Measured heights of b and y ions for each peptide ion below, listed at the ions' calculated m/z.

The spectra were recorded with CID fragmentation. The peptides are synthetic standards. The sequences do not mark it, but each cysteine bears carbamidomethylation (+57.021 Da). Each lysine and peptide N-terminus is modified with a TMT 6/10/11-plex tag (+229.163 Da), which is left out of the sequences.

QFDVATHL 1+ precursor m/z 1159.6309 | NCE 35
Masse 358.229 Int. 0.04 b1
Masse 505.297 Int. 0.07 b2
Masse 540.314 Int. 0.04 y5
Masse 620.324 Int. 1.00 b3
Masse 655.341 Int. 0.04 y6
Masse 719.393 Int. 0.60 b4
Masse 790.430 Int. 0.73 b5
Masse 802.409 Int. 0.11 y7
Masse 891.477 Int. 0.71 b6
Masse 1028.536 Int. 0.79 b7

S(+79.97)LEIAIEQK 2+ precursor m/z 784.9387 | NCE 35
Masse 376.276 Int. 0.45 y1
Masse 397.169 Int. 0.13 b1
Masse 465.795 Int. 0.01 y6++
Masse 504.334 Int. 0.42 y2
Masse 510.253 Int. 0.02 b2
Masse 530.316 Int. 0.01 y7++
Masse 633.377 Int. 0.62 y3
Masse 639.295 Int. 0.35 b3
Masse 746.461 Int. 0.73 y4
Masse 752.379 Int. 1.00 b4
Masse 817.498 Int. 0.88 y5
Masse 823.416 Int. 0.26 b5
Masse 930.582 Int. 0.61 y6
Masse 936.500 Int. 0.35 b6
Masse 1059.625 Int. 0.28 y7
Masse 1065.543 Int. 0.32 b7
Masse 1172.709 Int. 0.37 y8
Masse 1193.602 Int. 0.16 b8

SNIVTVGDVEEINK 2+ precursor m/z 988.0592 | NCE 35
Masse 317.202 Int. 0.05 b1
Masse 376.276 Int. 0.17 y1
Masse 431.245 Int. 0.27 b2
Masse 490.319 Int. 0.21 y2
Masse 544.329 Int. 0.45 b3
Masse 603.403 Int. 0.21 y3
Masse 616.340 Int. 0.02 y9++
Masse 643.398 Int. 0.55 b4
Masse 716.398 Int. 0.03 y11++
Masse 732.445 Int. 0.25 y4
Masse 744.445 Int. 0.47 b5
Masse 829.962 Int. 0.01 y13++
Masse 843.514 Int. 0.46 b6
Masse 861.488 Int. 0.19 y5
Masse 900.535 Int. 0.13 b7
Masse 960.556 Int. 0.70 y6
Masse 1015.562 Int. 0.57 b8
Masse 1075.583 Int. 0.14 y7
Masse 1114.631 Int. 0.16 b9
Masse 1132.605 Int. 1.00 y8
Masse 1231.673 Int. 0.30 y9
Masse 1243.673 Int. 0.18 b10
Masse 1332.721 Int. 0.69 y10
Masse 1372.716 Int. 0.23 b11
Masse 1431.789 Int. 0.40 y11
Masse 1485.800 Int. 0.14 b12
Masse 1544.873 Int. 0.08 y12
Masse 1599.843 Int. 0.10 b13
Masse 1658.916 Int. 0.06 y13

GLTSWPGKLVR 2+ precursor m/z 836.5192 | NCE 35
Masse 287.192 Int. 0.11 b1
Masse 387.271 Int. 0.04 y3
Masse 400.276 Int. 0.18 b2
Masse 401.279 Int. 0.02 y5++
Masse 449.805 Int. 0.04 y6++
Masse 501.323 Int. 0.20 b3
Masse 542.845 Int. 0.02 y7++
Masse 586.361 Int. 0.05 y8++
Masse 588.355 Int. 0.35 b4
Masse 636.885 Int. 0.03 y9++
Masse 643.387 Int. 0.18 b8++
Masse 693.427 Int. 0.03 y10++
Masse 699.929 Int. 0.22 b9++
Masse 744.529 Int. 0.05 y4
Masse 749.463 Int. 0.41 b10++
Masse 774.435 Int. 0.31 b5
Masse 801.551 Int. 0.07 y5
Masse 898.604 Int. 1.00 y6
Masse 928.509 Int. 0.03 b7
Masse 1084.683 Int. 0.30 y7
Masse 1171.715 Int. 0.35 y8
Masse 1272.763 Int. 0.31 y9
Masse 1285.767 Int. 0.07 b8
Masse 1385.847 Int. 0.08 y10
Masse 1398.851 Int. 0.07 b9
Masse 1497.919 Int. 0.26 b10

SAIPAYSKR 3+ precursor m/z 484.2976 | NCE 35
Masse 175.119 Int. 0.40 y1
Masse 266.692 Int. 0.05 y2++
Masse 310.208 Int. 0.03 y3++
Masse 317.202 Int. 0.12 b1
Masse 388.239 Int. 0.37 b2
Masse 391.740 Int. 0.12 y4++
Masse 427.258 Int. 0.03 y5++
Masse 475.785 Int. 0.62 y6++
Masse 501.323 Int. 1.00 b3
Masse 532.377 Int. 0.19 y2
Masse 567.845 Int. 0.32 y8++
Masse 598.376 Int. 0.02 b4
Masse 619.409 Int. 0.05 y3
Masse 638.887 Int. 0.76 b8++
Masse 669.413 Int. 0.54 b5
Masse 782.472 Int. 0.05 y4
Masse 832.477 Int. 0.03 b6
Masse 853.509 Int. 0.02 y5
Masse 919.509 Int. 0.02 b7
Masse 950.562 Int. 0.31 y6

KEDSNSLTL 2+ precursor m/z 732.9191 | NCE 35
Masse 233.150 Int. 0.01 y2
Masse 433.266 Int. 0.02 y4
Masse 459.768 Int. 0.04 b4++
Masse 516.790 Int. 0.17 b5++
Masse 560.306 Int. 0.74 b6++
Masse 587.428 Int. 0.06 b1
Masse 616.848 Int. 0.71 b7++
Masse 634.341 Int. 0.04 y6
Masse 667.372 Int. 1.00 b8++
Masse 716.471 Int. 0.07 b2
Masse 831.498 Int. 0.22 b3
Masse 918.530 Int. 0.02 b4
Masse 1032.573 Int. 0.05 b5
Masse 1119.605 Int. 0.03 b6
Masse 1232.689 Int. 0.05 b7

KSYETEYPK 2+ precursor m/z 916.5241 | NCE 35
Masse 376.276 Int. 0.27 y1
Masse 473.328 Int. 1.00 y2
Masse 483.787 Int. 0.03 b4++
Masse 498.266 Int. 0.01 y6++
Masse 534.310 Int. 0.02 b5++
Masse 587.428 Int. 0.28 b1
Masse 598.832 Int. 0.25 b6++
Masse 636.392 Int. 0.40 y3
Masse 674.460 Int. 0.09 b2
Masse 680.363 Int. 0.18 b7++
Masse 728.890 Int. 0.12 b8++
Masse 765.434 Int. 0.09 y4
Masse 837.523 Int. 0.46 b3
Masse 866.482 Int. 0.41 y5
Masse 966.566 Int. 0.34 b4
Masse 995.525 Int. 0.07 y6
Masse 1067.614 Int. 0.09 b5
Masse 1158.588 Int. 0.08 y7
Masse 1196.656 Int. 0.71 b6
Masse 1245.620 Int. 0.22 y8
Masse 1359.720 Int. 0.90 b7
Masse 1456.772 Int. 0.02 b8